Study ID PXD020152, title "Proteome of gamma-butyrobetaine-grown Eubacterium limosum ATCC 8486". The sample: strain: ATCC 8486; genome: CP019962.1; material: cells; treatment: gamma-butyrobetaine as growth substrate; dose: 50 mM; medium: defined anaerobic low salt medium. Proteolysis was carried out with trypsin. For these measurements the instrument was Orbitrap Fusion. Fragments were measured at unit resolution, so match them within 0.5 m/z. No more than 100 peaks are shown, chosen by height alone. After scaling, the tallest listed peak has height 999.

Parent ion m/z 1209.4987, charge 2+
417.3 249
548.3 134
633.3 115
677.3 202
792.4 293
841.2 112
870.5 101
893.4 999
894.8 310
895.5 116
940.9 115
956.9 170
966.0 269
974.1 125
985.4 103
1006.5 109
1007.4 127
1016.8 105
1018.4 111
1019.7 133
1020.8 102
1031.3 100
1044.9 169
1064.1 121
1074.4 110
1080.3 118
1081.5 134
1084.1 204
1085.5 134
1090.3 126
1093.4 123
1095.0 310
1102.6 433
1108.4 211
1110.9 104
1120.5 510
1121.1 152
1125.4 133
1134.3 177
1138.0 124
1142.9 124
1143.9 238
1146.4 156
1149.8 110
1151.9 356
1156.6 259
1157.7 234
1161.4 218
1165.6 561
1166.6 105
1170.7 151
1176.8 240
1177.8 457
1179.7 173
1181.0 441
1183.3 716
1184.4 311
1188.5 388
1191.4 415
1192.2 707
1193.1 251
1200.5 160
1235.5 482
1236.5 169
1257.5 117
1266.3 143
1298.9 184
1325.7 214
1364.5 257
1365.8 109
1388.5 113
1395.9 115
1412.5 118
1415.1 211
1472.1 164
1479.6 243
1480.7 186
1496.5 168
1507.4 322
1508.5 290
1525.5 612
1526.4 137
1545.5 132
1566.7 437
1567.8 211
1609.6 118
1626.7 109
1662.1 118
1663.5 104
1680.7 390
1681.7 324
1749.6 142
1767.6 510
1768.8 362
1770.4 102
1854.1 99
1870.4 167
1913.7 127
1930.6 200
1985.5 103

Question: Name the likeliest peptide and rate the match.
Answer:
1. DVDGTYSNSDEDNITDEMIER (near certain)

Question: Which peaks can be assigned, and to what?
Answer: y7 at 893.4 | b11 at 1183.3 | b14 at 1525.5 | y15 at 1767.6 | y9 at 1120.5 | y10 at 1235.5 | y13 at 1566.7 | y19++ at 1102.6 | y14 at 1680.7 | y15 13C at 1768.8 | y20++ at 1151.9 | y14 13C at 1681.7 | b14-H2O at 1507.4 | b11 13C at 1184.4 | y6 at 792.4 | y16++ at 966.0 | y11 at 1364.5 | y3 at 417.3 | y12 at 1479.6 | y13 13C at 1567.8 | y5 at 677.3 | y16 at 1930.6 | y12 13C at 1480.7 | y10 13C at 1236.5 | y18++ at 1044.9 | p-H2O++ at 1200.5 | b14 13C at 1526.4 | y4 at 548.3 | y16-NH3 at 1913.7 | b15-NH3 at 1609.6 | b13 at 1412.5 | y8 at 1006.5 | b15 at 1626.7

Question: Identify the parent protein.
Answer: ABC transporter permease (PTZ04_01770, A0ABT5UJ96), residues 69 to 89; it is shared, with other genes numbering 2.

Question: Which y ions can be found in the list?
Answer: y3, y4, y5, y6, y7, y8, y9, y10, y11, y12, y13, y14, y15, y16, y18, y19 and y20.